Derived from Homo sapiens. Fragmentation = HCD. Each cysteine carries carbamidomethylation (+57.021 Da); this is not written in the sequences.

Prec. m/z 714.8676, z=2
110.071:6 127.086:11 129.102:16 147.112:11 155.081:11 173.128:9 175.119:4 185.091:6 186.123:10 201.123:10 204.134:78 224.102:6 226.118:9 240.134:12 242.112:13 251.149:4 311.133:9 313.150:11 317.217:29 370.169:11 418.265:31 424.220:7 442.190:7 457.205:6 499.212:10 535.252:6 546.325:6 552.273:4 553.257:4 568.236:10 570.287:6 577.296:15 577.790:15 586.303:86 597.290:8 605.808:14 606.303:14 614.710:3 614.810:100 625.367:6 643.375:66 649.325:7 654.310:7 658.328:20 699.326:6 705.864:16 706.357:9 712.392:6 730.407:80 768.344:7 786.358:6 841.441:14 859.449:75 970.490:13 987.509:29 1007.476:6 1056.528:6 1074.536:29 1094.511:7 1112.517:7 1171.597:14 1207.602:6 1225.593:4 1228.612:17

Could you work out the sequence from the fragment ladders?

Neutral precursor mass: 1427.721 Da, from m/z 714.8676 at charge 2+.

Reading from the C-terminal end, the y series starts at water plus a proton (19.018):
y1 147.112: +128.094 = K
y2 204.134: +57.022 = G
y3 317.217: +113.083 = L/I
y4 418.265: +101.048 = T
y5 546.325: +128.060 = Q
y6 643.375: +97.050 = P
y7 730.407: +87.032 = S
y8 859.449: +129.042 = E
y9 987.509: +128.060 = Q
y10 1074.536: +87.027 = S
y11 1171.597: +97.061 = P
y12 1228.612: +57.015 = G
What remains between the final y ion and the whole peptide (MH+)? 200.12 = possibly L/I + S, or T + V

We read the b series from the N-terminus, starting from a proton (1.007):
b2 201.123: +200.116 = possibly L/I + S, or T + V
b? 570.287: +369.164 = an unresolved gap
b? 699.326: +129.039 = E
b? 786.358: +87.032 = S
b? 1112.517: +326.159 = an unresolved gap
b? 1225.593: +113.076 = L/I
Step from the final b ion to the whole peptide (MH+ - H2O): 185.12 = possibly G + K

So far the sequence reads <200.116>GPSQESPQTLGK, with masses in place of the unread parts. L = Leu or Ile.

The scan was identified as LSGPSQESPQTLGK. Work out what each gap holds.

200.116 Da is LS, whose residues add up to 200.116.
The peptide's calculated mass is 1427.726 Da.

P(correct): 0.99
Assigned peaks: 127.09 (int. GP-CO), 129.10 (y1-H2O), 147.11 (y1), 155.08 (int. GP), 173.13 (a2), 185.09 (int. PS), 186.12 (y2-H2O), 201.12 (b2), 204.13 (y2), 224.10 (int. SGP-H2O), 226.12 (int. PQ), 240.13 (b3-H2O), 242.11 (int. SGP), 313.15 (int. PSQ), 317.22 (y3), 370.17 (int. GPSQ), 418.27 (y4), 424.22 (b5-H2O), 442.19 (int. PSQE), 546.33 (y5), 552.27 (b6-H2O), 553.26 (b6-NH3), 570.29 (b6), 577.30 (y11-H2O^2), 577.79 (y11-NH3^2), 586.30 (y11^2), 605.81 (y12-H2O^2), 606.30 (y12-NH3^2), 614.81 (y12^2), 625.37 (y6-H2O), 643.38 (y6), 649.33 (y13-H2O^2), 658.33 (y13^2), 699.33 (b7), 705.86 (p-H2O^2), 706.36 (p-NH3^2), 712.39 (y7-H2O), 730.41 (y7), 768.34 (b8-H2O), 786.36 (b8), 841.44 (y8-H2O), 859.45 (y8), 970.49 (y9-NH3), 987.51 (y9), 1056.53 (y10-H2O), 1074.54 (y10), 1094.51 (b11-H2O), 1112.52 (b11), 1171.60 (y11), 1207.60 (b12-H2O), 1225.59 (b12), 1228.61 (y12)